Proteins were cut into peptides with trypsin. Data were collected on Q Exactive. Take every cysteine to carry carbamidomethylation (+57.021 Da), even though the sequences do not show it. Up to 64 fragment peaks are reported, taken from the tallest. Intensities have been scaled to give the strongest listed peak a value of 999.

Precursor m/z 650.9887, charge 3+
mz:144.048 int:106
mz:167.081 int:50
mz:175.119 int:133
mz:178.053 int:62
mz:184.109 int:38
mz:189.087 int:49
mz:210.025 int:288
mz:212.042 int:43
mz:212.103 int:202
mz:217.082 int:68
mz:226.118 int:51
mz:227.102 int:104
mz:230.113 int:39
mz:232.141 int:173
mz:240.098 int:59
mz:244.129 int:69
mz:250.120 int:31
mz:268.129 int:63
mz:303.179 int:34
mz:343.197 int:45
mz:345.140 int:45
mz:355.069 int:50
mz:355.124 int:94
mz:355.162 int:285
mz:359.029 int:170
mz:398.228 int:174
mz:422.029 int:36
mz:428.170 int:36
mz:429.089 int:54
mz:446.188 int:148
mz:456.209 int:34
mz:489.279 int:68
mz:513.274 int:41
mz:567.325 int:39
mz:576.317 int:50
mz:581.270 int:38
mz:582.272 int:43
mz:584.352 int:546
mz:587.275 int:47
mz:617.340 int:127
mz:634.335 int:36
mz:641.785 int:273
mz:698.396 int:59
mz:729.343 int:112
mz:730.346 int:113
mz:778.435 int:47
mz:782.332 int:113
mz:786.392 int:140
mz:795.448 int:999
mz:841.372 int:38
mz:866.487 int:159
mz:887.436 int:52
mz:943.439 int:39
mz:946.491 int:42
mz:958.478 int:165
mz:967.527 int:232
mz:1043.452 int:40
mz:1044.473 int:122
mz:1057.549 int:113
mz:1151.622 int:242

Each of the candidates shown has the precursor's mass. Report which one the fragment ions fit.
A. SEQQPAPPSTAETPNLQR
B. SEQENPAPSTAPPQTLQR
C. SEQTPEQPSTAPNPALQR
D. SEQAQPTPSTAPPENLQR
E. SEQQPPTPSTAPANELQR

SEQTPEQPSTAPNPALQR, option C.

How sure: very high, 99%
Peak annotations: 175.119 is y1 | 303.179 is y2 | 584.352 is y5 | 698.396 is y6 | 795.448 is y7 | 398.228 is y7 2+ | 866.487 is y8 | 967.527 is y9 | 1151.622 is y11 | 576.317 is y11 2+ | 217.082 is b2 | 345.140 is b3 | 446.188 is b4 | 567.325 is y5-NH3 | 782.332 is b7-H2O | 189.087 is a2 | 184.109 is internal-PN-CO | 212.103 is internal-PN | 226.118 is internal-QP | 227.102 is internal-PE | 230.113 is internal-QT | 355.162 is internal-PEQ | 456.209 is internal-EQTP